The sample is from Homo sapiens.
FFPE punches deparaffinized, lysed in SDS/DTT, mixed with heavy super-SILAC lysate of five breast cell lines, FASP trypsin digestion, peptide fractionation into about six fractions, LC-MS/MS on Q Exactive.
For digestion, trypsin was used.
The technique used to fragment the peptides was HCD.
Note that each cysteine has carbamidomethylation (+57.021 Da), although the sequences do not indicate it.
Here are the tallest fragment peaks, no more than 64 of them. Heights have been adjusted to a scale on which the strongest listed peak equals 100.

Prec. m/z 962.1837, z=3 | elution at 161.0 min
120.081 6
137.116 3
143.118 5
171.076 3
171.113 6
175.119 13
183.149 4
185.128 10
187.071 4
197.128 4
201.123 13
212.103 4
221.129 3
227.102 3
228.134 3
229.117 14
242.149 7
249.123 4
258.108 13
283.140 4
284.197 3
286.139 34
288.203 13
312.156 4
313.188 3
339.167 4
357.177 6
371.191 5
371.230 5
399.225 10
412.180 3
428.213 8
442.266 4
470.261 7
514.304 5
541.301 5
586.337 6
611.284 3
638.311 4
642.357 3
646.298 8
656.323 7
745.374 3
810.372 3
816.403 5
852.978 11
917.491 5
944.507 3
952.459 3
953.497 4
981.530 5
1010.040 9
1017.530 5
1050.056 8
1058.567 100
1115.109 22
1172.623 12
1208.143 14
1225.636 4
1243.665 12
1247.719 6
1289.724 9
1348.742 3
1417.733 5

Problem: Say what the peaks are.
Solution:
* 175.12 = y1
* 288.20 = y2
* 642.36 = y5
* 852.98 = y16 2+
* 981.53 = y19 2+
* 1010.04 = y20 2+
* 1058.57 = y21 2+
* 1115.11 = y22 2+
* 1172.62 = y23 2+
* 1208.14 = y24 2+
* 1243.67 = y25 2+
* 229.12 = b2
* 286.14 = b3
* 399.23 = b4
* 470.26 = b5
* 541.30 = b6
* 656.32 = b7
* 1289.72 = y11-NH3
* 944.51 = y18-NH3 2+
* 1050.06 = y21-NH3 2+
* 638.31 = b7-H2O
* 1225.64 = b26-H2O 2+
* 201.12 = a2
* 371.23 = a4
* 442.27 = a5
* 143.12 = internal-LG-CO
* 171.11 = internal-LG
* 185.13 = internal-LA
* 187.07 = internal-AD
* 212.10 = internal-PGG
* 227.10 = internal-PE
* 242.15 = internal-GLA
* 258.11 = internal-AAD
* 283.14 = internal-PGGA
* 284.20 = internal-LGL
* 313.19 = internal-GLAA
* 371.19 = internal-LAAD
* 412.18 = internal-PGGAE

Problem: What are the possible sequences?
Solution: DLGLAADLPGGAEGAAAQPQAVLRQPELR
Chance of being right: 0.99
Other possibilities: nothing close

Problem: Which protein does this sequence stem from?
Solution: Solute carrier family 38 member 10 (SLC38A10, Q9HBR0), residues 934 to 962.

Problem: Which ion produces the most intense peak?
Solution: m/z 1058.567 corresponds to y21 2+, i.e. the last 21 residues (PGGAEGAAAQPQAVLRQPELR), charge 2+.